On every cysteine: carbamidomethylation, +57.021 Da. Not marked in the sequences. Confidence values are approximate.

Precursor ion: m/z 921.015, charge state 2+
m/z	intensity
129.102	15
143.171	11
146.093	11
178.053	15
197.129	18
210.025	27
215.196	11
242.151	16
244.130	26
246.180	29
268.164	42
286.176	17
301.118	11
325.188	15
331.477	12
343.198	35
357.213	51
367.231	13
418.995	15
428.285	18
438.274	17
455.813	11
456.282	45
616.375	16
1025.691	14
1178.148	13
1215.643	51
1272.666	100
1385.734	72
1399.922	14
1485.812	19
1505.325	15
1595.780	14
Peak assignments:
246.180 y2
616.375 y5
1215.643 y10
1272.666 y11
1385.734 y12
286.176 b3
357.213 b4
456.282 b5
129.102 y1-H2O
343.198 y3-H2O
197.129 b2-H2O
268.164 b3-H2O
438.274 b5-H2O
428.285 a5
242.151 int AAV
244.130 int TAA
367.231 int VLGP
ID: LTAAVLGPELMEVRDVK (fairly confident)
Modified residues: none
Molecular formula: C81H141N21O25S
Explained intensity: 72%
Backbone bonds with an ion: 7 of 16
Order taken from the database: L1-A3, P8-E12, V13-D15, V16-K17

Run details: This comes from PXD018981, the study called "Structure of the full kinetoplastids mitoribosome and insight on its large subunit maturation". Species listed for the study: Leishmania tarentolae and Trypanosoma cruzi cruzi. Digestion enzyme: trypsin. Tandem mass spectra were obtained on Q Exactive.